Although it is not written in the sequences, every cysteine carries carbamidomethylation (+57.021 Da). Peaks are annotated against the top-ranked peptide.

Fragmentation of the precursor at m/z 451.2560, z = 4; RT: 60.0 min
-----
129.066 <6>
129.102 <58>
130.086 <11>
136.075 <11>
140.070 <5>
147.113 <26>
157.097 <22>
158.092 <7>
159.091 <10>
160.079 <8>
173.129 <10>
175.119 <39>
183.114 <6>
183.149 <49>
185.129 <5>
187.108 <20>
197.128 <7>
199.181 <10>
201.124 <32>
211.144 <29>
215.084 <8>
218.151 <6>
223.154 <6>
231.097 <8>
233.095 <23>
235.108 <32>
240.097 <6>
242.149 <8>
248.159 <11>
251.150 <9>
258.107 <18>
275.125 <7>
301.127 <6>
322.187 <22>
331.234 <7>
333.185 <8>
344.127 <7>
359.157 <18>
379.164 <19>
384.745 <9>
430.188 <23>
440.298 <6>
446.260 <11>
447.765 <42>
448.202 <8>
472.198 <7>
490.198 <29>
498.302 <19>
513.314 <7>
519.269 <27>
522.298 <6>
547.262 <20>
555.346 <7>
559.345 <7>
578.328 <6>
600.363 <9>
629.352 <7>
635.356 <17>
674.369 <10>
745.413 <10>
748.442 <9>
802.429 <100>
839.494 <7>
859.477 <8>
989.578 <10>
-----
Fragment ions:
129.102	y_1-H2O
490.198	b_4
147.113	y_1
233.095	b_2
498.302	y_4
635.356	y_5
248.159	y_2
130.086	y_1-NH3
989.578	y_8
748.442	y_6
600.363	y_10++
215.084	b_2-H2O
859.477	y_7-NH3
344.127	b_3-H2O
First choice: MTEQLPLLQLHHITK (very strong)
Modified residues: none
Chemical formula: C81H136N22O22S
Monoisotopic mass: 1800.9920 Da
Precursor mass error: +1.6 ppm
Explained intensity: 24%
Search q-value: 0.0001
Taxon: Streptococcus mutans

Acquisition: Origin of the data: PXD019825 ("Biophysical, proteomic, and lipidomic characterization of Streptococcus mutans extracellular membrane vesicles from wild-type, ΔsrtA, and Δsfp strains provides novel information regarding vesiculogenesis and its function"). Organism: Streptococcus mutans serotype C. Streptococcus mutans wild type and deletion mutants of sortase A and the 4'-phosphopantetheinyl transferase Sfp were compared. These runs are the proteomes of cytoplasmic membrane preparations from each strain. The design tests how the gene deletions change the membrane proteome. Sample conditions: material: cytoplasmic membrane; medium: Terleckyj defined medium; genotype: srtA deletion. The digestion used trypsin. Which instrument? Q Exactive HF.